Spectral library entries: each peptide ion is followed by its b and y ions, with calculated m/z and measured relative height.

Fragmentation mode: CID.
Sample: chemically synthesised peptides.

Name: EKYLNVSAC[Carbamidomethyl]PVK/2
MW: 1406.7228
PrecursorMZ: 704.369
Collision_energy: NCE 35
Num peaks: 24
246.181 1 y2
258.145 7 b2
343.234 15 y3
417.721 1 b7++
421.208 20 b3
437.726 1 y8++
453.240 1 b8++
503.265 20 y4
533.255 1 b9++
534.292 15 b4
574.302 15 y5
631.316 7 b11++
639.847 20 y11++
648.335 6 b5
661.334 100 y6
747.404 14 b6
760.402 45 y7
834.436 4 b7
874.445 73 y8
905.473 6 b8
987.529 49 y9
1065.503 9 b9
1150.593 81 y10
1261.625 9 b11

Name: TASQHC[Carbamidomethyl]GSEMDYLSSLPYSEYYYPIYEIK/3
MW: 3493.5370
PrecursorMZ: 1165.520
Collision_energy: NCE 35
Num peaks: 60
333.197 1 y5++
371.650 1 b7++
381.723 2 y6++
388.183 3 b4
389.239 4 y3
415.167 1 b8++
463.255 2 y7++
525.242 2 b5
545.208 2 b10++
552.303 9 y4
626.318 6 y9++
665.387 5 y5
684.253 8 b12++
685.272 2 b6
740.795 16 b13++
742.294 4 b7
762.440 47 y6
784.311 10 b14++
815.887 2 y12++
827.827 8 b15++
829.326 9 b8
864.414 55 y13++
884.369 20 b16++
925.503 47 y7
932.896 4 b17++
958.368 6 b9
964.472 7 y15++
1007.988 7 y16++
1014.427 22 b18++
1057.943 10 b19++
1064.530 19 y17++
1088.566 35 y8
1089.409 24 b10
1122.465 20 b20++
1203.996 24 b21++
1204.436 24 b11
1251.630 34 y9
1285.528 19 b22++
1333.617 2 y21++
1367.060 36 b23++
1367.499 36 b12
1380.672 14 y10
1405.643 7 y23++
1415.586 5 b24++
1467.704 14 y11
1472.128 5 b25++
1480.583 13 b13
1485.659 4 y24++
1553.660 15 b26++
1567.615 5 b14
1618.181 7 b27++
1618.217 7 y26++
1630.768 6 y12
1654.647 8 b15
1661.733 3 y27++
1674.723 5 b28++
1727.820 100 y13
1767.731 30 b16
1840.904 3 y14
1927.936 2 y15

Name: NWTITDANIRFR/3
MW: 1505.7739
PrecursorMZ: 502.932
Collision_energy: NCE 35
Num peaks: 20
175.119 1 y1
239.648 1 y3++
301.130 16 b2
322.187 1 y2
353.211 1 y5++
388.730 4 y6++
402.177 2 b3
446.243 2 y7++
478.288 1 y3
515.261 1 b4
553.309 23 y9++
591.373 1 y4
593.304 1 b10++
603.833 100 y10++
616.309 1 b5
666.838 1 b11++
696.873 2 y11++
705.415 1 y5
731.336 1 b6
776.453 1 y6

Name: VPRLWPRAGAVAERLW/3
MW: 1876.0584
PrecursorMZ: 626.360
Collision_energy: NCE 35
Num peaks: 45
197.128 1 b2
205.097 4 y1
302.166 1 y4++
318.181 3 y2
326.700 1 b5++
337.685 1 y5++
353.230 3 b3
375.227 1 b6++
387.219 1 y6++
422.737 1 y7++
451.248 1 y8++
453.277 9 b7++
466.314 3 b4
474.282 9 y3
486.767 1 y9++
488.796 3 b8++
517.306 3 b9++
552.825 3 b10++
564.817 100 y10++
602.359 8 b11++
603.325 6 y4
613.344 4 y11++
637.878 6 b12++
652.393 9 b5
674.362 16 y5
702.399 28 b13++
706.383 14 y12++
749.446 2 b6
762.925 34 y13++
773.430 16 y6
780.450 1 b14++
836.992 2 b15++
840.976 1 y14++
844.468 3 y7
889.502 4 y15++
901.489 7 y8
905.547 1 b7
972.526 12 y9
976.584 1 b8
1033.605 1 b9
1104.642 1 b10
1128.627 1 y10
1225.680 1 y11
1274.748 1 b12
1403.791 1 b13

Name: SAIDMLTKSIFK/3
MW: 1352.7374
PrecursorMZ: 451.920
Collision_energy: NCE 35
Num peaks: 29
147.113 1 y1
159.076 6 b2
247.652 1 y4++
272.160 1 b3
294.181 1 y2
311.700 1 y5++
362.224 1 y6++
387.187 1 b4
407.265 1 y3
418.766 1 y7++
430.731 1 b8++
474.247 1 b9++
484.286 3 y8++
494.297 1 y4
518.228 1 b5
530.789 1 b10++
541.799 8 y9++
598.341 100 y10++
604.323 1 b11++
622.392 1 y5
631.312 1 b6
633.860 5 y11++
723.440 1 y6
732.360 1 b7
836.524 1 y7
860.455 1 b8
947.487 1 b9
967.565 1 y8
1060.571 1 b10

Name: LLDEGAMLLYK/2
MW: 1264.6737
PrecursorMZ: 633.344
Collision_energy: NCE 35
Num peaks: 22
227.175 15 b2
310.176 14 y2
342.202 11 b3
398.225 1 y7++
423.260 13 y3
462.747 1 y8++
471.245 13 b4
520.260 3 y9++
528.266 3 b5
536.344 9 y4
576.802 8 y10++
599.304 6 b6
667.385 15 y5
730.344 5 b7
738.422 8 y6
795.443 37 y7
843.428 8 b8
924.486 18 y8
956.512 12 b9
1039.513 100 y9
1119.575 8 b10
1152.597 4 y10

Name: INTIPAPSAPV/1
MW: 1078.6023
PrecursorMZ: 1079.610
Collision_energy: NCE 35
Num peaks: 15
329.182 1 b3
373.208 1 y4
442.266 1 b4
470.261 28 y5
539.319 1 b5
541.298 1 y6
610.356 3 b6
638.351 100 y7
707.409 1 b7
751.435 4 y8
794.441 3 b8
852.483 4 y9
865.478 29 b9
962.531 1 b10
966.525 1 y10

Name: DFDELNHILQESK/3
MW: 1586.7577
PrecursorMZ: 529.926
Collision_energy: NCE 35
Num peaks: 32
182.097 1 y3++
234.145 11 y2
246.127 2 y4++
263.103 82 b2
302.669 2 y5++
359.211 1 y6++
363.187 3 y3
378.130 23 b3
427.740 20 y7++
436.183 4 b7++
484.762 83 y8++
492.725 7 b8++
507.172 17 b4
541.304 94 y9++
549.267 11 b9++
604.330 28 y5
605.825 100 y10++
613.296 3 b10++
620.256 10 b5
663.338 7 y11++
717.414 7 y6
721.333 2 b12++
734.299 2 b6
736.873 8 y12++
854.473 3 y7
871.358 3 b7
968.516 1 y8
984.442 4 b8
1081.600 1 y9
1097.526 2 b9
1225.585 1 b10
1354.627 1 b11

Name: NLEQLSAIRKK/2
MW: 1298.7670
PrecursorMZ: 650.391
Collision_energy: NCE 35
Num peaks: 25
228.134 24 b2
275.208 7 y2
308.219 1 y5++
351.735 1 y6++
357.177 29 b3
408.277 4 y7++
431.309 36 y3
472.306 18 y8++
485.235 18 b4
513.291 3 b9++
536.827 57 y9++
544.393 26 y4
593.369 14 y10++
598.320 37 b5
615.430 32 y5
685.352 9 b6
702.462 100 y6
756.389 6 b7
815.546 58 y7
869.473 7 b8
943.605 54 y8
1025.574 18 b9
1072.647 30 y9
1153.669 31 b10
1185.731 1 y10

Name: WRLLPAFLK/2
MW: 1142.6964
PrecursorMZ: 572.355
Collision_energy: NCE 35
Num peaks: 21
260.197 16 y2
285.182 1 b4++
288.181 1 y5++
333.708 1 b5++
343.188 10 b2
369.227 1 b6++
401.265 4 y7++
407.265 10 y3
442.761 26 b7++
456.272 7 b3
478.302 2 y4
479.316 2 y8++
499.303 8 b8++
569.356 1 b4
575.355 1 y5
666.409 1 b5
688.439 3 y6
737.446 31 b6
801.523 18 y7
884.514 100 b7
997.598 92 b8

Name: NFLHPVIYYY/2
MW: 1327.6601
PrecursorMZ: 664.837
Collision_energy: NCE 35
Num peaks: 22
262.119 2 b2
345.145 39 y2
354.695 1 b6++
375.203 2 b3
411.237 1 b7++
477.740 1 y7++
492.769 10 b8++
508.208 29 y3
512.262 6 b4
534.282 1 y8++
574.300 100 b9++
609.314 1 b5
621.292 7 y4
708.383 9 b6
720.360 1 y5
817.413 6 y6
821.467 59 b7
954.472 3 y7
984.530 69 b8
1067.556 5 y8
1147.594 41 b9
1214.625 1 y9

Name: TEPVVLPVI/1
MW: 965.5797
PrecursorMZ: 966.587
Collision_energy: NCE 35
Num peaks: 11
328.150 7 b3
328.223 7 y3
427.219 2 b4
441.307 14 y4
526.287 10 b5
540.376 7 y5
639.371 100 b6
639.444 100 y6
736.424 32 b7
736.497 32 y7
835.492 23 b8

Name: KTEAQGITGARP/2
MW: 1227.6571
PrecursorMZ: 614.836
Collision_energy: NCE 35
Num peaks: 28
230.150 6 b2
272.172 12 y2
308.158 1 b6++
336.195 1 y7++
343.209 4 y3
359.193 6 b3
400.225 22 y8++
400.230 22 y4
415.224 2 b8++
430.230 8 b4
479.254 3 b10++
500.265 4 y10++
501.278 59 y5
550.788 5 y11++
557.304 61 b11++
558.288 48 b5
614.362 1 y6
615.310 1 b6
671.383 100 y7
728.394 17 b7
799.442 48 y8
829.441 9 b8
870.479 60 y9
886.463 3 b9
957.500 7 b10
999.522 61 y10
1100.569 86 y11
1113.601 1 b11

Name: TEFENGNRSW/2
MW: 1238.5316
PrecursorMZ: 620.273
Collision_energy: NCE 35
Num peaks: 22
205.097 17 y1
231.098 44 b2
292.129 36 y2
310.151 1 y5++
367.172 1 y6++
378.166 18 b3
448.230 18 y3
474.712 5 b8++
505.228 100 y8++
507.209 21 b4
518.228 19 b9++
562.273 17 y4
569.749 4 y9++
621.251 1 b5
678.273 3 b6
733.338 74 y6
792.316 3 b7
862.380 42 y7
948.417 42 b8
1009.449 91 y8
1035.449 38 b9
1138.491 1 y9